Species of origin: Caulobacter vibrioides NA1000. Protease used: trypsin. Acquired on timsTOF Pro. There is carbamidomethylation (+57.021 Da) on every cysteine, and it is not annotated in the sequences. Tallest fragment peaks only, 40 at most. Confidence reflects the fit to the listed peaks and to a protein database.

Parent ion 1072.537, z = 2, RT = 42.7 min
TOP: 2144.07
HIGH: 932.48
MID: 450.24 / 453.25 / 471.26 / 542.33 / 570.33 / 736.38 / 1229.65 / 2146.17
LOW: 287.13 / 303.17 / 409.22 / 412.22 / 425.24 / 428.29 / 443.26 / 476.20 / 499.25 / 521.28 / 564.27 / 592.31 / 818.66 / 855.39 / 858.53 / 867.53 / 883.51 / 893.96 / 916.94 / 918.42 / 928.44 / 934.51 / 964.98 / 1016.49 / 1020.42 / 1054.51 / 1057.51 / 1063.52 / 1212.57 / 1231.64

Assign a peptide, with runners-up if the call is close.
GGTAALVDDDPSLPVGSAAFAGR, 0.99

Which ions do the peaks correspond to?
287.13 (b4) | 303.17 (y3) | 443.26 (a6) | 450.24 (y4) | 453.25 (b6-18) | 471.26 (b6) | 521.28 (y5) | 542.33 (a7) | 570.33 (b7) | 592.31 (y6) | 736.38 (y8) | 893.96 (y18^2+) | 932.48 (y10) | 964.98 (y20^2+) | 1063.52 (precursor-18^2+) | 1212.57 (b13) | 1229.65 (y13)

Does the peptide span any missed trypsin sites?
The peptide contains none.

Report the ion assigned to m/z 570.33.
The ion b7 gives the peak at m/z 570.33; it corresponds to the first 7 residues (GGTAALV), charge 1+.